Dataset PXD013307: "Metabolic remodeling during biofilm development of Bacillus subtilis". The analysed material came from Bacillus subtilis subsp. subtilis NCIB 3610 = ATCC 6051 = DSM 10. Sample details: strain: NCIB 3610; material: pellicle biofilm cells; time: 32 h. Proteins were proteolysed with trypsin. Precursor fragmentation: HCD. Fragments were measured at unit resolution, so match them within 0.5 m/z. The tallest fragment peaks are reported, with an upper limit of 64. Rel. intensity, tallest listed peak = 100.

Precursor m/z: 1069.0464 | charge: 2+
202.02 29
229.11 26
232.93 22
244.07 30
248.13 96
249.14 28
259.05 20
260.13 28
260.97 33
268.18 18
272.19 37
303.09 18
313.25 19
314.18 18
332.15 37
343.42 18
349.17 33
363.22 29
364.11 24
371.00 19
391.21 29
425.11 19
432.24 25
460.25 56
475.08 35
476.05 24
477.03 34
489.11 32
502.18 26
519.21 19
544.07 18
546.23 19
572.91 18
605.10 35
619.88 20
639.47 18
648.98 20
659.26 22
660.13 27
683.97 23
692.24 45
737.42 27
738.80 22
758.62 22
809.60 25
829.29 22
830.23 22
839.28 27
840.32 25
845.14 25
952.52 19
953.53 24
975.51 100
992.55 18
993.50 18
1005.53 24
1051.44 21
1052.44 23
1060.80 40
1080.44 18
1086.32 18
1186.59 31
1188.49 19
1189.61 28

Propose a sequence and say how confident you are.
TSPYAQTVTHVIFSEIDTK
Chance of being right: 0.99

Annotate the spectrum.
248.13 y2
692.24 y6
1060.80 precursor-NH3++
605.10 y5
363.22 y3
839.28 y7
502.18 b5-H2O
845.14 y15++
809.60 y14++
1051.44 y9
952.52 y8
1188.49 y10
1086.32 b10
268.18 b3-H2O

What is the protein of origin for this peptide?
HTH-type transcriptional regulator LrpC (lrpC, P96582), residues 122 to 140.